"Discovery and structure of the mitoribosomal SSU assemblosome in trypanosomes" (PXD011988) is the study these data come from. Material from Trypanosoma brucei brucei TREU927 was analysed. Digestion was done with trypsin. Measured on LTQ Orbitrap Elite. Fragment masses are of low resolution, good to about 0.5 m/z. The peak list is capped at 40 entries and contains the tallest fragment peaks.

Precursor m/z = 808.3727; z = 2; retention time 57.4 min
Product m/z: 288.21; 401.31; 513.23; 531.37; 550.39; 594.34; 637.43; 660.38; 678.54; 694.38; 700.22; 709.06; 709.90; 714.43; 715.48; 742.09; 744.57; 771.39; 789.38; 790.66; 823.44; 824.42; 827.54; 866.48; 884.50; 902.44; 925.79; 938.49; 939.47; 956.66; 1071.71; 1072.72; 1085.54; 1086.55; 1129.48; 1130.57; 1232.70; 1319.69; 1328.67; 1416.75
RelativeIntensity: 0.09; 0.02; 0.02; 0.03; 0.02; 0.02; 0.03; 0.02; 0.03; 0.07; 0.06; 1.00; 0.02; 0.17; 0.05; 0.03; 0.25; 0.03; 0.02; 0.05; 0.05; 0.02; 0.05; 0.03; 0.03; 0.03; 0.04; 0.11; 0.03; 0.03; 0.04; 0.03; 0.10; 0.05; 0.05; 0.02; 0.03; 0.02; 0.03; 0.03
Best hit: GAAPSFFDEGSFDIR - near certain
Modifications: none | Formula: C73H102N18O24 | Theoretical neutral mass: 1614.7314 Da | Precursor mass error: -0.4 ppm | Bonds covered: 11 of 14 | From protein: tRNA pseudouridine synthase A, putative (Tb10.70.0780, Q38AZ7) | Species: Trypanosoma brucei | Stretches of unproven order: G1-A2, F12-D13, I14-R15
Ion assignments:
- y2, 288.21
- y4, 550.39
- y5, 637.43
- y6, 694.38
- y7, 823.44
- y8, 938.49
- y9, 1085.54
- y10, 1232.70
- y11, 1319.69
- y12, 1416.75
- y12 2+, 709.06
- y13 2+, 744.57
- b6, 531.37
- b13, 1328.67
- b6-H2O, 513.23
- y7 isotope, 824.42
- y8 isotope, 939.47
- y9 isotope, 1086.55